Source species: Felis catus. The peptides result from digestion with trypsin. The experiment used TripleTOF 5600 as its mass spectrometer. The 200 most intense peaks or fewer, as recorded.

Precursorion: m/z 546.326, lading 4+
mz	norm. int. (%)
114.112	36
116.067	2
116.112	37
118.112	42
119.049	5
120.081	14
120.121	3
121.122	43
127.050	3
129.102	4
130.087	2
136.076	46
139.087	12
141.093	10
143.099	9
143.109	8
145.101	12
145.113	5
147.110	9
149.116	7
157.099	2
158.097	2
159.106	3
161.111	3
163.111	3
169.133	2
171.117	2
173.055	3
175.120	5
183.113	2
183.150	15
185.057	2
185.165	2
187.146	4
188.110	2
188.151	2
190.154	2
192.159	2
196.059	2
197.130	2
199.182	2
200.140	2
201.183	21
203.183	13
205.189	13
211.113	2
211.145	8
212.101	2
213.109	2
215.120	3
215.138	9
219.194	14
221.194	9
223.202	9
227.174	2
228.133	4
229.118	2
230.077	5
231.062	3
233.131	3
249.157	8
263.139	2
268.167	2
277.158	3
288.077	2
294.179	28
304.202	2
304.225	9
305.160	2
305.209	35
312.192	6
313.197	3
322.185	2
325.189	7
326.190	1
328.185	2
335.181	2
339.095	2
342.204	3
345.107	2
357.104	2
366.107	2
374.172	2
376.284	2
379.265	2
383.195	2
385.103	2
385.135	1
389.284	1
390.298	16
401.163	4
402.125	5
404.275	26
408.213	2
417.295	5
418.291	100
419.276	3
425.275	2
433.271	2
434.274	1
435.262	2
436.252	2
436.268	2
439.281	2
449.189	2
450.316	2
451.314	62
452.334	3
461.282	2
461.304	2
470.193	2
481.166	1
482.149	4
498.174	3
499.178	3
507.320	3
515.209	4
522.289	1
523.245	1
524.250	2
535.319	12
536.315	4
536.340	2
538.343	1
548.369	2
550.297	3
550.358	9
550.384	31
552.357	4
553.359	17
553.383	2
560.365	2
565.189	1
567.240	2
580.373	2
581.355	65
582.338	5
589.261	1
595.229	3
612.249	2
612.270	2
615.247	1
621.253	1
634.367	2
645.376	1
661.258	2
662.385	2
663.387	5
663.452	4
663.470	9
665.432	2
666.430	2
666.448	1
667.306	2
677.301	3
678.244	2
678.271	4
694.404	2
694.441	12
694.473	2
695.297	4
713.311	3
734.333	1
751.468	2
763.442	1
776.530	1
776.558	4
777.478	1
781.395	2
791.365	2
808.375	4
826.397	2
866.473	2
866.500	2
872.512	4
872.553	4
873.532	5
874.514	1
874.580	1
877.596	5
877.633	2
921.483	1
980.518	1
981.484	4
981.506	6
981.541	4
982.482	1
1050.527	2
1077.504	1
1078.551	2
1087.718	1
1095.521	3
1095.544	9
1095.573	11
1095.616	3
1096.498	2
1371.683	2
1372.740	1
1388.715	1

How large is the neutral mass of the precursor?
Neutral mass: 2181.275 Da; formula: (m/z − 1.00728) × 4.

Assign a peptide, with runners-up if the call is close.
[+304.2054]-IYIGDDNPLTLIVK[+304.2054]
ID confidence: 0.99

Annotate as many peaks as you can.
114.112 tag reporter, 116.112 tag reporter, 118.112 tag reporter, 120.121 tag reporter, 121.122 tag reporter, 136.076 Imm-Y, 173.055 internal GD, 211.145 internal PL, 212.101 internal NP, 215.138 internal LT, 227.174 internal LI, 230.077 internal DN, 231.062 internal DD, 294.179 internal PLT-H2O, 305.209 intact tag, 312.192 internal PLT, 313.197 internal PLT iso1, 390.298 a1, 401.163 internal IGDD, 402.125 internal GDDN, 418.291 b1, 425.275 internal PLTL, 451.314 y1, 550.384 y2, 553.359 a2, 581.355 b2, 663.470 y3, 666.448 a3, 694.441 b3, 751.468 b4, 776.558 y4, 866.500 b5, 877.596 y5, 981.506 b6, 1078.551 b7-NH3, 1087.718 y7, 1095.573 b7, 1388.715 b10-H2O

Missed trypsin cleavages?
It has none.